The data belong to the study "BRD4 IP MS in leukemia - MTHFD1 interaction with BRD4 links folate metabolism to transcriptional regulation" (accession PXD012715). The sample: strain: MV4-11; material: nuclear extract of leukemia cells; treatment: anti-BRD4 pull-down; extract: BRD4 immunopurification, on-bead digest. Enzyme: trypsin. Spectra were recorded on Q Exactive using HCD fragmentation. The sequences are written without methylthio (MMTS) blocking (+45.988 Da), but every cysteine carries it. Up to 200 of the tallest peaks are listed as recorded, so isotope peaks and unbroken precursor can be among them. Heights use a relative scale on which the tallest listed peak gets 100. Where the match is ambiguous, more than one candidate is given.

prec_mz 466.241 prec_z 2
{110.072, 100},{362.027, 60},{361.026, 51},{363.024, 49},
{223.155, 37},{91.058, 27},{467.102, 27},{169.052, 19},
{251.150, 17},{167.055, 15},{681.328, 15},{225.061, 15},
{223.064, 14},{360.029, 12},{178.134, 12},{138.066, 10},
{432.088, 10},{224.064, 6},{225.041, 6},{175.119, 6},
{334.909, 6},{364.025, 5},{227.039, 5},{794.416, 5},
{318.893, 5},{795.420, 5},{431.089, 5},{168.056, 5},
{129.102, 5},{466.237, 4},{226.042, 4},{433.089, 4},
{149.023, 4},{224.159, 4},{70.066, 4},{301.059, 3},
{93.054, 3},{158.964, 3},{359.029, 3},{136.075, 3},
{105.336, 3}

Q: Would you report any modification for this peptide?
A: No modifications to list.

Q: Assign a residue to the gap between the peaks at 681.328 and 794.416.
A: With a residue mass of 113.084, leucine or isoleucine (L/I) matches the gap of 113.088.

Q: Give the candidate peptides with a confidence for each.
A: HLYQNTR (0.90)

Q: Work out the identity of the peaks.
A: Imm-H = 110.072, a2 = 223.155, b2 = 251.150, y5 = 681.328, y1 = 175.119, y6 = 794.416, y6 iso1 = 795.420, a2 iso1 = 224.159, Imm-Y = 136.075

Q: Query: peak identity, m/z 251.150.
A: Peak at m/z 251.150, assigned b2: the first 2 residues (HL), charge 1+.